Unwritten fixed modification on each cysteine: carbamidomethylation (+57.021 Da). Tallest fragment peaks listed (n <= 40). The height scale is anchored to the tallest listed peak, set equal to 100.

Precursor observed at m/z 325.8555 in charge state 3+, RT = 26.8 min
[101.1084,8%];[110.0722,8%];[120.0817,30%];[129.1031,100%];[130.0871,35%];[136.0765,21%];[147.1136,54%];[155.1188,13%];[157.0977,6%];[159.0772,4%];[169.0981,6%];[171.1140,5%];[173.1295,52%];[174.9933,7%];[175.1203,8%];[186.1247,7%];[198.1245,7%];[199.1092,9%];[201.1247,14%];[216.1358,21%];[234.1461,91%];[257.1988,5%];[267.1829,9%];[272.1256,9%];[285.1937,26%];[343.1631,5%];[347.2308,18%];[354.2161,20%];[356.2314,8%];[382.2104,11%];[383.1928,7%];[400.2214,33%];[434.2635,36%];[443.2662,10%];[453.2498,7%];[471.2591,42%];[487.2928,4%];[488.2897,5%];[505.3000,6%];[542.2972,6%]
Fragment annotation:
147.1136 → y1 +K
234.1461 → y2 +S
347.2308 → y3 +L
434.2635 → y4 +S
505.3000 → y5 +A
186.1247 → b2 +KG
285.1937 → b3 +V
400.2214 → b4 +D
471.2591 → b5 +A
542.2972 → b6 +A
129.1031 → y1-H2O
130.0871 → y1-NH3
216.1358 → y2-H2O
487.2928 → y5-H2O
169.0981 → b2-NH3
267.1829 → b3-H2O
382.2104 → b4-H2O
383.1928 → b4-NH3
453.2498 → b5-H2O
101.1084 → a1
257.1988 → a3
443.2662 → a5
157.0977 → internal GV
159.0772 → internal AS
173.1295 → internal SL-CO
201.1247 → internal SL
272.1256 → internal GVD
343.1631 → internal GVDA
Ranked matches:
1. KGVDAASLSK, probability 99%
Mods: none | Monoisotopic mass: 974.5397 Da | Error: +5.1 ppm | Share of listed intensity explained: 82% | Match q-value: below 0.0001 | Protein match: acetyl-CoA C-acyltransferase (POT1, A0A1D8PRL6) | Neutral mass: 974.545 Da | Residues whose order the peaks leave open: K1-G2

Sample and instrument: Species sampled: Candida albicans. Conditions of this sample: material: isolated mitochondria; extract: FASP trypsin digest. Digested with trypsin. Run on LTQ Orbitrap Elite, fragmented with HCD.